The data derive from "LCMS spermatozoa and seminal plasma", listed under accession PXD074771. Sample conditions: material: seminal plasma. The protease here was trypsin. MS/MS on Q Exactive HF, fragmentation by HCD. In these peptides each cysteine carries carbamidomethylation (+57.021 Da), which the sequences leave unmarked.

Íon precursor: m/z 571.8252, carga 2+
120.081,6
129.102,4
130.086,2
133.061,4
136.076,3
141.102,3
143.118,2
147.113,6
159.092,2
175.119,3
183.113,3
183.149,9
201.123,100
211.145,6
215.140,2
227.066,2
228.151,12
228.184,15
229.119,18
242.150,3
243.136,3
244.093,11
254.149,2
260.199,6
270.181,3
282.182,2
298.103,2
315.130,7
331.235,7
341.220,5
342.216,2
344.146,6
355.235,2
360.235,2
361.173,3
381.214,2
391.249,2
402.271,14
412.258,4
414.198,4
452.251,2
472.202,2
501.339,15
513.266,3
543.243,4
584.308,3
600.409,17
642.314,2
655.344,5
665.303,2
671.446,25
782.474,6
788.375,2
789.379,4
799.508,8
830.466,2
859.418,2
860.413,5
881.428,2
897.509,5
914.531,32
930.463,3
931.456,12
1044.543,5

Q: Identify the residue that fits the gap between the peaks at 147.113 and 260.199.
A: Observed 113.086, residue mass 113.084, matched to leucine or isoleucine (L/I).

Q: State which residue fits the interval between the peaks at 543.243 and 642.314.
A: Here the gap is 99.071, a match for valine (V) with its residue mass of 99.068.

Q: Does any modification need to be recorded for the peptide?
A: Modifications to report: none.

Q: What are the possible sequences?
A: DIDQAVVAALK [very strong]

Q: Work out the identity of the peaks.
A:
m/z 129.102: y1-H2O+
m/z 130.086: y1-NH3+
m/z 147.113: y1+
m/z 201.123: a2+
m/z 229.119: b2+
m/z 242.150: int. VAA
m/z 244.093: int. DQ
m/z 260.199: y2+
m/z 270.181: int. AVV
m/z 315.130: int. DQA
m/z 331.235: y3+
m/z 341.220: int. AVVA
m/z 344.146: b3+
m/z 355.235: int. VAAL
m/z 402.271: y4+
m/z 414.198: int. DQAV
m/z 472.202: b4+
m/z 501.339: y5+
m/z 543.243: b5+
m/z 600.409: y6+
m/z 642.314: b6+
m/z 671.446: y7+
m/z 782.474: y8-NH3+
m/z 799.508: y8+
m/z 897.509: y9-NH3+
m/z 914.531: y9+

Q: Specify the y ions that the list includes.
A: y1, y2, y3, y4, y5, y6, y7, y8 and y9.

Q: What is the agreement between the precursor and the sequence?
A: The calculated m/z comes out at 571.8244, for an error of +1.4 ppm.

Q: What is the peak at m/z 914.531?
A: The annotation at m/z 914.531 is y9+, which stands for the last 9 residues (DQAVVAALK), charge 1+.

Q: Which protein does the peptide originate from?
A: Glutathione hydrolase (F7DXY0), residues 590 to 600.